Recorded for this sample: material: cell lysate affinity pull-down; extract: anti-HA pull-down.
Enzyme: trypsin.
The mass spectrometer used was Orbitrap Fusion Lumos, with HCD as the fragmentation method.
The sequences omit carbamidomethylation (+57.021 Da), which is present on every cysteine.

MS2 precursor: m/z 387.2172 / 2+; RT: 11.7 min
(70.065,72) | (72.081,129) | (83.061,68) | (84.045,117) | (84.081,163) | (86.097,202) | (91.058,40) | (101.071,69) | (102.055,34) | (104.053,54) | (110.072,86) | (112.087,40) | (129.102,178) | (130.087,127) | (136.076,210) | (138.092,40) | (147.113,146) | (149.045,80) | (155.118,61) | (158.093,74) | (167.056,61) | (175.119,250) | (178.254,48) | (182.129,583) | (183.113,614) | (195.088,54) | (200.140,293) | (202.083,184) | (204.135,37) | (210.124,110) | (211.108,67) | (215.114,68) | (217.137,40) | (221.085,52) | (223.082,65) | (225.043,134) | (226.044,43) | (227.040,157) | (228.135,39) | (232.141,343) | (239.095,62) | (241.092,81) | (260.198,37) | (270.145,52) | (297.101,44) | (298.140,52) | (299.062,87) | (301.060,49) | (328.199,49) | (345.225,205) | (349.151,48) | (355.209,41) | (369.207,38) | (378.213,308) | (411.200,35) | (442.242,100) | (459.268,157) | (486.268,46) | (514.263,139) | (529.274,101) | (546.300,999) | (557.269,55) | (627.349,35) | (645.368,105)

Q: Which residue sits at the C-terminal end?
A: R = arginine.

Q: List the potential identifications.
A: QVSNIGR
Match confidence: very strong

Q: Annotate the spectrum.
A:
175.119 → y_1
232.141 → y_2
345.225 → y_3
459.268 → y_4
546.300 → y_5
645.368 → y_6
228.135 → b_2
158.093 → y_1-NH3
215.114 → y_2-NH3
328.199 → y_3-NH3
442.242 → y_4-NH3
529.274 → y_5-NH3
210.124 → b_2-H2O
211.108 → b_2-NH3
298.140 → b_3-NH3
411.200 → b_4-H2O
101.071 → a_1
200.140 → a_2
378.213 → precursor-H2O++
202.083 → int. SN
72.081 → immonium V
84.045 → immonium Q-NH3
86.097 → immonium L/I
112.087 → immonium R-NH3